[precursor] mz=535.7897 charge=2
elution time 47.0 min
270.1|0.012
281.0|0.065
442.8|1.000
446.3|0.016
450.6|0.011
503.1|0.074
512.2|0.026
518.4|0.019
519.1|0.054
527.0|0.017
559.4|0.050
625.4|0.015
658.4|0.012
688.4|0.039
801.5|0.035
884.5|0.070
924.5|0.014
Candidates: {"ADPEVLDALK": "99%"}
Modifications: none
Chemical formula: C47H79N11O17
Calculated mass: 1069.5655 Da
Error: -0.6 ppm
Bond coverage: 4 of 9
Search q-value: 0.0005
Order not fixed by the main ion series: A1-D2, P3-V5, D7-L9
What each peak is: y8^2+ at 442.8, y8 at 884.5, y5 at 559.4, b5 at 512.2, y4 at 446.3, b6 at 625.4, b9 at 924.5

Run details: Experimental condition: run type: fraction series; organism: Methanosaeta and Candidatus Velamenicoccus archaeovorus (enrichment culture); material: cells; medium: methanogenic medium with limonene as carbon source; fraction: gel slice 02. Protease for the digest: trypsin. The measurements used LTQ Orbitrap Velos as the mass spectrometer and CID for fragmentation. Low-resolution MS/MS; allow 0.5 m/z on fragment masses.